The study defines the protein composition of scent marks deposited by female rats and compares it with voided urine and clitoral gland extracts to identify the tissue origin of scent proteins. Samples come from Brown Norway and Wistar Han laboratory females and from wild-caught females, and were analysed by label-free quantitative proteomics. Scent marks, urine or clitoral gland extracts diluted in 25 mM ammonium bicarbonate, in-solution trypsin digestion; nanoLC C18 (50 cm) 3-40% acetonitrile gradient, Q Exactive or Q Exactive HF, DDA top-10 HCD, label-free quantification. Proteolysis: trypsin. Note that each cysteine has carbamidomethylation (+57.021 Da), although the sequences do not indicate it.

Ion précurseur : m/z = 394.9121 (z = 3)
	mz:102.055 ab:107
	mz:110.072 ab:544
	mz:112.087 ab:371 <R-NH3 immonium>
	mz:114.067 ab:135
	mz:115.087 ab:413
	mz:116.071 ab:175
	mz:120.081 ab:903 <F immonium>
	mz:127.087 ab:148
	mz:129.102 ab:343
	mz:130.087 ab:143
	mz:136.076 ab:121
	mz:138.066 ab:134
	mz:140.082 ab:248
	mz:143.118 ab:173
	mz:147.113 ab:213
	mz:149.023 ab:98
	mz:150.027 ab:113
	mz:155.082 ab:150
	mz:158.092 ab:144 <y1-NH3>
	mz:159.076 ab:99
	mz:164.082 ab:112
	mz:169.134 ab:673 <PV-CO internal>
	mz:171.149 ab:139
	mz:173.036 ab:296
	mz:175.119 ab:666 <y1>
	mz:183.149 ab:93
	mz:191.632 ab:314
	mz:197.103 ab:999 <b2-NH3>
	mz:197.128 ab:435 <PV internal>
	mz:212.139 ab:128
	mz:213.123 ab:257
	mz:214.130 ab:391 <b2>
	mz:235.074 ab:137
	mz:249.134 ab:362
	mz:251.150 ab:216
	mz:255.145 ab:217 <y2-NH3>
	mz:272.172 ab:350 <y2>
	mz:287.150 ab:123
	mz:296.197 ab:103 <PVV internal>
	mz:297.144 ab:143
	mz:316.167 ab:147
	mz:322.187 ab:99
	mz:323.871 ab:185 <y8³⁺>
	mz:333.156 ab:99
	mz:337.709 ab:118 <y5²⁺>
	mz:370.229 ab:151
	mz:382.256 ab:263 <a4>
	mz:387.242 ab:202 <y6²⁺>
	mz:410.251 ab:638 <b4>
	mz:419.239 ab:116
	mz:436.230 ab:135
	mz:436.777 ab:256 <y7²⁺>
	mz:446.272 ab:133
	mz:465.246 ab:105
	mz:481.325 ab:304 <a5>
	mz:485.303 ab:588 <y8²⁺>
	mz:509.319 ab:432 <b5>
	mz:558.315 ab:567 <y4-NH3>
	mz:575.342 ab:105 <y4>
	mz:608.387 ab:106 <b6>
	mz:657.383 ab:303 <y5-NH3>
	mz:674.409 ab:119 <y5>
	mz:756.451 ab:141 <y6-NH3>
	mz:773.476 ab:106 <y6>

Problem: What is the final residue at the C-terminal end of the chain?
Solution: The residue is arginine (R).

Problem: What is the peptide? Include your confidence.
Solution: GRPVVVFRPR
Conf.: almost certain, 99%